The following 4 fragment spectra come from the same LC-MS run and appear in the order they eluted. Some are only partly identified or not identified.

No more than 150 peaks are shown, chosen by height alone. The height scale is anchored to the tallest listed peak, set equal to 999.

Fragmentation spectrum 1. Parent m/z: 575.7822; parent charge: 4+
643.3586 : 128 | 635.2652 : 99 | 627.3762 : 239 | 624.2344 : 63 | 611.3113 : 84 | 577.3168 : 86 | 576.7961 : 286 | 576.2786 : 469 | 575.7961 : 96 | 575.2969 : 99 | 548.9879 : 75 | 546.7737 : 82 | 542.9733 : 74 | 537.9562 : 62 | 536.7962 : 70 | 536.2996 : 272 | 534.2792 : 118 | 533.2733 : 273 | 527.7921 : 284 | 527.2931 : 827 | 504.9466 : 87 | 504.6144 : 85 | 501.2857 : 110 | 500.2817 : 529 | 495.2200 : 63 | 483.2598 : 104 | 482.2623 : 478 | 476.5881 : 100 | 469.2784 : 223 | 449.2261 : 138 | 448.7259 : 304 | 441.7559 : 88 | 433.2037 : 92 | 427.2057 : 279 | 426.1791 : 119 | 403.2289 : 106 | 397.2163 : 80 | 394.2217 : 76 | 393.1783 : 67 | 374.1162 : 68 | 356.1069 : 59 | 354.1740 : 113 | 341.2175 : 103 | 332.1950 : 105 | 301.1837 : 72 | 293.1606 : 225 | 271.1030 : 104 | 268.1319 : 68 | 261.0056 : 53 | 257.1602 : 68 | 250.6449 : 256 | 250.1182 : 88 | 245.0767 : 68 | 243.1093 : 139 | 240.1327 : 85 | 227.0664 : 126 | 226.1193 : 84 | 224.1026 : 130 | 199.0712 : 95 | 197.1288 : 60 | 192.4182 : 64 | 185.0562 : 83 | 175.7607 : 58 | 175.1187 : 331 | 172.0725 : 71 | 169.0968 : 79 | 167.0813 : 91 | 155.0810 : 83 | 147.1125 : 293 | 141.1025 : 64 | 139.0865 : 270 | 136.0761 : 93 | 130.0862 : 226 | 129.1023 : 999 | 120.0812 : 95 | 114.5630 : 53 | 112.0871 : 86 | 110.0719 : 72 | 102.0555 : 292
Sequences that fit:
#1 KNQKPSQVNGAPGS[Phospho]PTEPAGQK, probability 0.40
#2 KNQKPS[Phospho]QVNGAPGSPTEPAGQK, probability 0.15
#3 KNQKPSQVNGAPGSPT[Phospho]EPAGQK, probability 0.05
Matched peaks for the first candidate: {"102.0555": "imm. E", "129.1023": "y(1)-H2O", "130.0862": "y(1)-NH3", "147.1125": "y(1)", "226.1193": "b(2)-NH3", "243.1093": "internal NGA", "250.6449": "y(5)^2", "257.1602": "y(2)-H2O", "332.1950": "y(3)", "354.1740": "b(3)-NH3", "397.2163": "b(7)-H2O^2", "403.2289": "y(4)", "448.7259": "y(9)-H3PO4^2", "449.2261": "y(9)-H3PO4^2 13C", "483.2598": "y(5)-NH3", "500.2817": "y(5)", "501.2857": "y(5) 13C", "611.3113": "y(6)-H2O"}

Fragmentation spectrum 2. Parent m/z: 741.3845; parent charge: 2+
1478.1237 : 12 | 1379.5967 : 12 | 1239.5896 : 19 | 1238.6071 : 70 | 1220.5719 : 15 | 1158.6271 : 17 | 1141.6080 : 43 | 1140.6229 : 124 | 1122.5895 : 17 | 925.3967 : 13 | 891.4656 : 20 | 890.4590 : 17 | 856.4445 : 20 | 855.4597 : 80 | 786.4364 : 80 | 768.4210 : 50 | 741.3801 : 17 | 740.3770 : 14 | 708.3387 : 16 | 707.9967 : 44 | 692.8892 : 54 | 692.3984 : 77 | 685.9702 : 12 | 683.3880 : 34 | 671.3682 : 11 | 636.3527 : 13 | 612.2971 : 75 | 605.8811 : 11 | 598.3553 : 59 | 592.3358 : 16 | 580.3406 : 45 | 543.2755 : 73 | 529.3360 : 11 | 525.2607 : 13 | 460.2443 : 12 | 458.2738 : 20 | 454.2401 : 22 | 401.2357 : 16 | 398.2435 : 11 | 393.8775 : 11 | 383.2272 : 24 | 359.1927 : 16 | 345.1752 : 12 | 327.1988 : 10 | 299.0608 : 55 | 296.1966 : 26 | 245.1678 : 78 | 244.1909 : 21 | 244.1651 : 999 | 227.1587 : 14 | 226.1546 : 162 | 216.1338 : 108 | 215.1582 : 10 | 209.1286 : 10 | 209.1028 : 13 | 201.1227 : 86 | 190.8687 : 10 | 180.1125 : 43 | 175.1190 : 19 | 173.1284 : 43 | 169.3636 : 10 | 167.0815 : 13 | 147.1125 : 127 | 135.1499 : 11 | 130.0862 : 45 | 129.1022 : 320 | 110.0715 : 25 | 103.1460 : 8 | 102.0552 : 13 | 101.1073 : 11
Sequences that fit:
#1 ISLSKS[Phospho]PTKTDPK, probability 0.98
Matched peaks: {"101.1073": "imm. K", "129.1022": "y(1)-H2O", "130.0862": "y(1)-NH3", "147.1125": "y(1)", "173.1284": "a(2)", "201.1227": "b(2)", "216.1338": "internal SK", "226.1546": "y(2)-H2O", "227.1587": "y(2)-H2O 13C", "244.1651": "y(2)", "245.1678": "y(2) 13C", "296.1966": "b(3)-H2O", "345.1752": "internal KTD", "359.1927": "y(3)", "383.2272": "b(4)-H2O", "401.2357": "b(4)", "460.2443": "y(4)", "529.3360": "b(5)", "543.2755": "internal PTKTD", "592.3358": "y(11)-H3PO4^2", "598.3553": "b(6)-H3PO4", "671.3682": "y(6)-H2O", "692.3984": "parent-H3PO4^2", "741.3801": "parent^2", "768.4210": "y(7)-H2O", "786.4364": "y(7)", "855.4597": "y(8)-H3PO4", "1140.6229": "b(11)-H3PO4", "1238.6071": "b(11)"}

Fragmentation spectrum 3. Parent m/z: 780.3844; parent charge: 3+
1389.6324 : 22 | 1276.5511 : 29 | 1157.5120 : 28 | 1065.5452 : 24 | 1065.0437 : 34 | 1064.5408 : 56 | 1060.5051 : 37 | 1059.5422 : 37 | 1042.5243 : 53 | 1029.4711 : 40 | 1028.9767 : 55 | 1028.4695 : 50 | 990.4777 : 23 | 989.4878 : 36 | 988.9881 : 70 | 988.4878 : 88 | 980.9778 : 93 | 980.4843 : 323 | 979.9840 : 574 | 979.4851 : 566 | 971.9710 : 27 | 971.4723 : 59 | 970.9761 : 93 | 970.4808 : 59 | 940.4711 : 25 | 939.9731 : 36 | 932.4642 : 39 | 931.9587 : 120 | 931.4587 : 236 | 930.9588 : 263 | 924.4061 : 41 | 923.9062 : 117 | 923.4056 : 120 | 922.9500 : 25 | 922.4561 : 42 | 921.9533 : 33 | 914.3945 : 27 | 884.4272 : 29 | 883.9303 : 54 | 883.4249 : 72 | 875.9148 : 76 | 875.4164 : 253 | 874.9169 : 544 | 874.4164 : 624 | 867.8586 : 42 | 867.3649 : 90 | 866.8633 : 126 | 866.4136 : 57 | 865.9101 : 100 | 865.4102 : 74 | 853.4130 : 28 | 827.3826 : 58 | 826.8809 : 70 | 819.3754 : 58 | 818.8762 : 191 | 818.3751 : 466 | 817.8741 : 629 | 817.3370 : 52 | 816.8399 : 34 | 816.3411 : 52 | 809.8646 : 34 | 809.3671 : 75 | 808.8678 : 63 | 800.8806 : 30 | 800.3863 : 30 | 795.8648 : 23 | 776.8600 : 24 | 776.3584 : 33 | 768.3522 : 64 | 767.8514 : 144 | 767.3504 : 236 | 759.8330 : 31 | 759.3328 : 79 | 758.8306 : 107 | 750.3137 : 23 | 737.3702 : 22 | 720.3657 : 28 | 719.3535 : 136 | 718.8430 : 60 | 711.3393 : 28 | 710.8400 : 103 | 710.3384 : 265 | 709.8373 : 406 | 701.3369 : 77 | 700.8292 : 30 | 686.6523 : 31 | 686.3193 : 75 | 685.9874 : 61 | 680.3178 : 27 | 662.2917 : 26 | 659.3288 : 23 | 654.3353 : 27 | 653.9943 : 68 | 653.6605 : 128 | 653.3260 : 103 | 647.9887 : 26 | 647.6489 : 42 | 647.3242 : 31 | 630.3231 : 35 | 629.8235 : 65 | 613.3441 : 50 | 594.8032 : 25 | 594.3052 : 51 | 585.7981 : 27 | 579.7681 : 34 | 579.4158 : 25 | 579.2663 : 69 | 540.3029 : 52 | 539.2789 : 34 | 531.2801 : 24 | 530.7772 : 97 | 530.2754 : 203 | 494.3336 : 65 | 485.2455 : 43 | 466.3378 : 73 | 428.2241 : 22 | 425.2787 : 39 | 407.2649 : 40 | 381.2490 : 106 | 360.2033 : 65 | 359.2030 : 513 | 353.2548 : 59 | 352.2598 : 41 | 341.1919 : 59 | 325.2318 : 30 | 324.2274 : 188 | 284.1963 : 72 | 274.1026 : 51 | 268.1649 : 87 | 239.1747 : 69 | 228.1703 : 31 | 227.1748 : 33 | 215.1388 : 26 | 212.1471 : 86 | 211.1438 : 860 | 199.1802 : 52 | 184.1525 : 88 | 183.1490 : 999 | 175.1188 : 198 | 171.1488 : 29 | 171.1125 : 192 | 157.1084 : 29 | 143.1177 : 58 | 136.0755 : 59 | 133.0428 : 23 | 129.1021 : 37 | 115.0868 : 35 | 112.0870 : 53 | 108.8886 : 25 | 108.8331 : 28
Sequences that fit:
#1 LGLPLLTDC[Carbamidomethyl]AQPSRPHGS[Phospho]PSR, probability 0.98
Matched peaks: {"112.0870": "imm. R-NH3", "133.0428": "imm. C(cam)", "143.1177": "a(2)", "157.1084": "y(1)-H2O", "171.1125": "b(2)", "175.1188": "y(1)", "183.1490": "internal LP-CO", "184.1525": "internal LP-CO 13C", "199.1802": "internal LL-CO", "211.1438": "internal LP", "212.1471": "internal LP 13C", "215.1388": "internal LT", "227.1748": "internal LL", "268.1649": "internal GLP", "284.1963": "b(3)", "324.2274": "internal LPL", "325.2318": "internal LPL 13C", "341.1919": "y(3)-H2O", "353.2548": "a(4)", "359.2030": "y(3)", "360.2033": "y(3) 13C", "381.2490": "b(4)", "425.2787": "internal PLLT", "428.2241": "y(4)-H3PO4", "466.3378": "a(5)", "485.2455": "y(5)-H3PO4", "494.3336": "b(5)", "530.2754": "y(10)-H3PO4^2", "530.7772": "y(10)-H3PO4^2 13C", "531.2801": "y(10)-H3PO4^2 13C2", "540.3029": "internal PLLTD", "579.2663": "y(10)^2", "579.7681": "y(10)^2 13C", "594.3052": "y(11)-H3PO4^2", "594.8032": "y(11)-H3PO4^2 13C", "629.8235": "y(12)-H3PO4^2", "630.3231": "y(12)-H3PO4^2 13C", "685.9874": "y(18)^3", "686.3193": "y(18)^3 13C", "686.6523": "y(18)^3 13C2", "709.8373": "y(13)-H3PO4^2", "710.3384": "y(13)-H3PO4^2 13C", "710.8400": "y(13)-H3PO4^2 13C2", "711.3393": "y(13)-H3PO4^2 13C3", "719.3535": "y(7)-H3PO4", "750.3137": "y(13)-NH3^2", "758.8306": "y(13)^2", "759.3328": "y(13)^2 13C", "759.8330": "y(13)^2 13C2", "767.3504": "y(14)-H3PO4^2", "767.8514": "y(14)-H3PO4^2 13C", "768.3522": "y(14)-H3PO4^2 13C2", "816.3411": "y(14)^2", "816.8399": "y(14)^2 13C", "817.3370": "y(7)", "817.8741": "y(15)-H3PO4^2", "818.3751": "y(15)-H3PO4^2 13C", "818.8762": "y(15)-H3PO4^2 13C2", "819.3754": "y(15)-H3PO4^2 13C3", "866.8633": "y(15)^2", "867.3649": "y(15)^2 13C", "874.4164": "y(16)-H3PO4^2", "874.9169": "y(16)-H3PO4^2 13C", "875.4164": "y(16)-H3PO4^2 13C2", "875.9148": "y(16)-H3PO4^2 13C3", "914.3945": "y(16)-H2O^2", "923.4056": "y(16)^2", "923.9062": "y(16)^2 13C", "924.4061": "y(16)^2 13C2", "930.9588": "y(17)-H3PO4^2", "931.4587": "y(17)-H3PO4^2 13C", "931.9587": "y(17)-H3PO4^2 13C2", "932.4642": "y(17)-H3PO4^2 13C3", "979.4851": "y(18)-H3PO4^2", "979.9840": "y(18)-H3PO4^2 13C", "980.4843": "y(18)-H3PO4^2 13C2", "980.9778": "y(18)-H3PO4^2 13C3", "1028.4695": "y(18)^2", "1028.9767": "y(18)^2 13C", "1029.4711": "y(18)^2 13C2", "1059.5422": "y(10)-H3PO4", "1064.5408": "y(20)-H3PO4^2", "1065.0437": "y(20)-H3PO4^2 13C", "1065.5452": "y(20)-H3PO4^2 13C2", "1157.5120": "y(10)"}

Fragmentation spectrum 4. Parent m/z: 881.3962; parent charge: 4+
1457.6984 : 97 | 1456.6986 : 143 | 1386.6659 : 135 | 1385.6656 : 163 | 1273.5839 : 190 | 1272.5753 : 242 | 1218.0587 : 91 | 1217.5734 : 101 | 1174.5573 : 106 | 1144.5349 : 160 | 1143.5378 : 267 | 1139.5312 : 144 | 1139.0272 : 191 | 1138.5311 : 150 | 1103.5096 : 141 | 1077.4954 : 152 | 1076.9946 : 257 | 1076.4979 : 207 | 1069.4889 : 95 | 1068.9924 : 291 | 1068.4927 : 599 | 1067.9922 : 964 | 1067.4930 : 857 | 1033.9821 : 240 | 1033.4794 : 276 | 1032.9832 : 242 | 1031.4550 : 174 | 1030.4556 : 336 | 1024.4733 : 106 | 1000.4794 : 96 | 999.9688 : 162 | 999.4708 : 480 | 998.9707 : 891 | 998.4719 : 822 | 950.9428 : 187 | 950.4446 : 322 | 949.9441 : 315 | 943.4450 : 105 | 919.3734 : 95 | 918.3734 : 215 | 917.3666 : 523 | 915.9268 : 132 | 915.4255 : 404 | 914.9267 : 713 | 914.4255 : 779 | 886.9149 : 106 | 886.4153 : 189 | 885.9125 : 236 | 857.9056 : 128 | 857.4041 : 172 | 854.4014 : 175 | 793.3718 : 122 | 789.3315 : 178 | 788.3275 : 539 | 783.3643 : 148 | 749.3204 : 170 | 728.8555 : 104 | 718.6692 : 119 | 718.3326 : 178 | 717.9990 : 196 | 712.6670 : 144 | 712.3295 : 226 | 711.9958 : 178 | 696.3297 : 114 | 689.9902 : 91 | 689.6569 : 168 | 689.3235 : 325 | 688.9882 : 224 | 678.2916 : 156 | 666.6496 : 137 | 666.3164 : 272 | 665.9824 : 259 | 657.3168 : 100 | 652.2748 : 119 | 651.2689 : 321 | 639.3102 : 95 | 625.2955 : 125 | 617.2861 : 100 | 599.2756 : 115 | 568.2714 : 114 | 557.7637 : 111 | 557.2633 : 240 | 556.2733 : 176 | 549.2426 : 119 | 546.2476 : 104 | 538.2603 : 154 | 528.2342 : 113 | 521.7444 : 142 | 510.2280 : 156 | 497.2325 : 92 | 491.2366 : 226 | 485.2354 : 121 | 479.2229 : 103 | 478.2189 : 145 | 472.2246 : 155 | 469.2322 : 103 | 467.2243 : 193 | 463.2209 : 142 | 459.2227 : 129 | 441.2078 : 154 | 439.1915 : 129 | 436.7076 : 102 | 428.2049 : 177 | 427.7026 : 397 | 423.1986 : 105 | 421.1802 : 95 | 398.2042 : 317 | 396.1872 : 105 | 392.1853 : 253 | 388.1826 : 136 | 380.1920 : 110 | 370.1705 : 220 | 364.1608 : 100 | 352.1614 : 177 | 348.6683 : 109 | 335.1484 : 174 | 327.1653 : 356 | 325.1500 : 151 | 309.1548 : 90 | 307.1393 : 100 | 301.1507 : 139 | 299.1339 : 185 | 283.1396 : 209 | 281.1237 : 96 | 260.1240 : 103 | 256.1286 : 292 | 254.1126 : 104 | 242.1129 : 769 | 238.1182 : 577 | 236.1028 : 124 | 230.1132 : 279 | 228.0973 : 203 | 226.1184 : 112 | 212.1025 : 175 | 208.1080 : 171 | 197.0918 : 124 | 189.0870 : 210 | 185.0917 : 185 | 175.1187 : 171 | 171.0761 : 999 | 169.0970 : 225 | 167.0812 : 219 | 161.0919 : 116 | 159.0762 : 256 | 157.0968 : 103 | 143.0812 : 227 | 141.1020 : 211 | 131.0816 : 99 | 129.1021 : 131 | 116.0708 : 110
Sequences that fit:
#1 STAPSAAASASASAAASS[Phospho]PAGGGAEALELLEHC[Carbamidomethyl]GVC[Carbamidomethyl]R, probability 0.65
#2 STAPSAAASAS[Phospho]ASAAASSPAGGGAEALELLEHC[Carbamidomethyl]GVC[Carbamidomethyl]R, probability 0.10
#3 STAPSAAAS[Phospho]ASASAAASSPAGGGAEALELLEHC[Carbamidomethyl]GVC[Carbamidomethyl]R, probability 0.10
Matched peaks for the first candidate: {"129.1021": "internal GV-CO", "131.0816": "internal SA-CO", "141.1020": "internal AP-CO", "143.0812": "internal AA", "157.0968": "internal GV", "159.0762": "internal SA", "161.0919": "a(2)", "167.0812": "internal PS-H2O", "169.0970": "internal AP", "171.0761": "b(2)-H2O", "175.1187": "y(1)", "185.0917": "internal PS", "189.0870": "b(2)", "212.1025": "internal SAA-H2O", "226.1184": "internal PAG", "230.1132": "internal SAA", "238.1182": "internal APS-H2O", "242.1129": "b(3)-H2O", "256.1286": "internal APS", "260.1240": "b(3)", "283.1396": "internal PAGG", "301.1507": "internal SAAA", "327.1653": "internal APSA", "335.1484": "y(2)", "380.1920": "internal LEH", "398.2042": "internal PSAAA", "485.2354": "internal PSAAAS", "491.2366": "y(4)", "497.2325": "b(6)-H2O", "568.2714": "b(7)-H2O", "639.3102": "b(8)-H2O", "651.2689": "y(5)", "652.2748": "y(5) 13C", "657.3168": "b(8)", "665.9824": "y(19)^3", "666.3164": "y(19)^3 13C", "666.6496": "y(19)^3 13C2", "728.8555": "y(12)^2", "788.3275": "y(6)", "789.3315": "y(6) 13C", "793.3718": "y(13)^2", "857.4041": "y(15)^2", "857.9056": "y(15)^2 13C", "885.9125": "y(16)^2", "886.4153": "y(16)^2 13C", "886.9149": "y(16)^2 13C2", "914.4255": "y(17)^2", "914.9267": "y(17)^2 13C", "915.4255": "y(17)^2 13C2", "915.9268": "y(17)^2 13C3", "917.3666": "y(7)", "918.3734": "y(7) 13C", "919.3734": "y(7) 13C2", "949.9441": "y(18)^2", "950.4446": "y(18)^2 13C", "950.9428": "y(18)^2 13C2", "998.4719": "y(19)^2", "998.9707": "y(19)^2 13C", "999.4708": "y(19)^2 13C2", "999.9688": "y(19)^2 13C3", "1030.4556": "y(8)", "1031.4550": "y(8) 13C", "1032.9832": "y(20)-H3PO4^2", "1033.4794": "y(20)-H3PO4^2 13C", "1033.9821": "y(20)-H3PO4^2 13C2", "1076.4979": "y(21)-H3PO4^2", "1076.9946": "y(21)-H3PO4^2 13C", "1077.4954": "y(21)-H3PO4^2 13C2", "1143.5378": "y(9)", "1144.5349": "y(9) 13C", "1272.5753": "y(10)", "1273.5839": "y(10) 13C", "1385.6656": "y(11)", "1386.6659": "y(11) 13C", "1456.6986": "y(12)", "1457.6984": "y(12) 13C"}

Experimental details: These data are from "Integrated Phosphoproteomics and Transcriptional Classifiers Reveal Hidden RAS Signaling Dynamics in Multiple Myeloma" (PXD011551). Source organism: Homo sapiens. Sample conditions: health: multiple myeloma; strain: AMO-1; extract: phosphopeptide enrichment (Fe3+-IMAC). The protease used was trypsin. Precursors were fragmented using HCD; instrument: Q Exactive Plus.